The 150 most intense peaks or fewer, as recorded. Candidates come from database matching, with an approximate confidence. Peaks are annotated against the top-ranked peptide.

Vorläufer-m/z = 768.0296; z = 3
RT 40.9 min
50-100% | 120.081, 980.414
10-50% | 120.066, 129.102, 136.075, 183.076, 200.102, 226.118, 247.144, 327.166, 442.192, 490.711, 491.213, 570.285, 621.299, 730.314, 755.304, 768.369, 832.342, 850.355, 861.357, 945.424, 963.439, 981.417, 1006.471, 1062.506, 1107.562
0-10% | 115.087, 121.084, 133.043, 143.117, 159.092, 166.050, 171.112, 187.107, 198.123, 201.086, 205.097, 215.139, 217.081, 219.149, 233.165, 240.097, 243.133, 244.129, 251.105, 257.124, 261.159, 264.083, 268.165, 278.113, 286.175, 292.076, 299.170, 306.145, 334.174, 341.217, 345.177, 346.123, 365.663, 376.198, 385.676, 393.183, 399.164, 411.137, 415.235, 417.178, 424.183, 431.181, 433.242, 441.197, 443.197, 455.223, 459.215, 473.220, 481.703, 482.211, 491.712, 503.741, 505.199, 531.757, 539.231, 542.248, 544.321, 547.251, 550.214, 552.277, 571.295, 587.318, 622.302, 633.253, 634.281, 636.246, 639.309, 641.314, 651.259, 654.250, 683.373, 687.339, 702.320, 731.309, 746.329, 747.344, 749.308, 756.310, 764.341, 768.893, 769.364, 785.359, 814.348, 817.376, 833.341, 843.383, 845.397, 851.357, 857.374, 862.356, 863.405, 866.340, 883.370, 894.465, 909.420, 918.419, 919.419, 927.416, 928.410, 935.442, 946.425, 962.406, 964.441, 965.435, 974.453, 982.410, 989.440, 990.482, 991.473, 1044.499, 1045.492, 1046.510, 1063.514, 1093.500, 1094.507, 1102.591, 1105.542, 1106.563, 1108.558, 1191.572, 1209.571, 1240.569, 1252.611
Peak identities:
120.066 → y1 +T
251.105 → y2 +M
411.137 → y3 +C(+57.02)
539.231 → y4 +K
654.250 → y5 +D
755.304 → y6 +T
883.370 → y7 +Q
980.414 → y8 +P
490.711 → y8(2+)
1093.500 → y9 +L
547.251 → y9(2+)
1240.569 → y10 +F
200.102 → b2 +AQ
257.124 → b3 +G
634.281 → b6 +FTE
749.308 → b7 +D
850.355 → b8 +T
963.439 → b9 +I
1062.506 → b10 +V
1209.571 → b11 +F
636.246 → y5-H2O
866.340 → y7-NH3
962.406 → y8-H2O
481.703 → y8-H2O(2+)
183.076 → b2-NH3
240.097 → b3-NH3
832.342 → b8-H2O
945.424 → b9-H2O
1044.499 → b10-H2O
1191.572 → b11-H2O
935.442 → a9
198.123 → internal-PQ-CO
205.097 → internal-GF
215.139 → internal-TI
217.081 → internal-DT
219.149 → internal-VF-CO
226.118 → internal-PQ
233.165 → internal-FL-CO
244.129 → internal-DK
247.144 → internal-VF
261.159 → internal-FL
264.083 → internal-C(+57.02)M-CO
292.076 → internal-C(+57.02)M
306.145 → internal-GFT
327.166 → internal-PQT
345.177 → internal-TDK
346.123 → internal-TED
442.192 → internal-PQTD
570.285 → internal-PQTDK
730.314 → internal-PQTDKC(+57.02)
120.081 → imm F
133.043 → imm C(cam)
121.084 → imm F isotope
443.197 → internal-PQTD isotope
491.213 → y8(2+) isotope
491.712 → y8(2+) 2nd isotope
756.310 → y6 isotope
833.341 → b8-H2O isotope
851.357 → b8 isotope
946.425 → b9-H2O isotope
964.441 → b9 isotope
981.417 → y8 isotope
1063.514 → b10 isotope
1094.507 → y9 isotope
Peptide call: AQGFTEDTIVFLPQTDKC(+57.02)MT (confidence 99%)
Error: +0.5 ppm
From protein: Prostaglandin-H2 D-isomerase (PTGDS, P41222)

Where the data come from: The sample derives from Homo sapiens. Recorded for this sample: material: urine; clinical group: healthy; extract: protein fraction (ultrafiltration retentate, digested); fraction: fraction 3-5; method: LC-MS/MS, Q Exactive. Fragmentation technique: HCD.